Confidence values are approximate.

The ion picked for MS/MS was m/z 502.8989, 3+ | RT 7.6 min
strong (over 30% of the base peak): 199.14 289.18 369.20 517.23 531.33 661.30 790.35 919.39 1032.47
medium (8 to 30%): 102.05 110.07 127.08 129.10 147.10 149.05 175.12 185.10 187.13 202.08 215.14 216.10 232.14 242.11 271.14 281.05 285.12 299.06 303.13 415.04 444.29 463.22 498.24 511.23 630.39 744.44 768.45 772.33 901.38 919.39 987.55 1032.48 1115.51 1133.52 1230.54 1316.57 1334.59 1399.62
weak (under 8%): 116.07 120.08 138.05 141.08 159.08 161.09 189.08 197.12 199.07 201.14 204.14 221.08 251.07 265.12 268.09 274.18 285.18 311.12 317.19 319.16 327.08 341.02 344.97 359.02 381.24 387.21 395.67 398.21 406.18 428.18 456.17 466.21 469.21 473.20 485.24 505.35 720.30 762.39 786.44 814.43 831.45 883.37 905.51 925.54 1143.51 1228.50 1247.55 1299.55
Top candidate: ATSNTLEEYEHGR (99%)
Modified residues: none | Theoretical neutral mass: 1505.6746 Da | Precursor error: +0.1 ppm | Share of listed intensity explained: 38% | Measured neutral mass: 1505.675 Da | Stretches of unproven order: A1-T2
What each peak is: 919.39 y7 | 790.35 y6 | 661.30 y5 | 1032.47 y8 | 369.20 y3 | 901.38 y7-H2O | 1133.52 y9 | 498.24 y4 | 175.12 y1 | 232.14 y2 | 1334.59 y11 | 285.12 int. TSN-H2O | 303.13 int. TSN | 102.05 immonium E | 1230.54 y10-NH3 | 1115.51 y9-H2O | 1316.57 y11-H2O | 185.10 y3^2 | 772.33 y6-H2O | 1247.55 y10 | 395.67 y6^2
Likely interfering peptide: GDSNVSGIVR [z=2] - 444.29 y4 | 473.20 b5 | 531.33 y5 | 630.39 y6 | 744.44 y7

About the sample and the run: Peptides were produced with trypsin as the protease.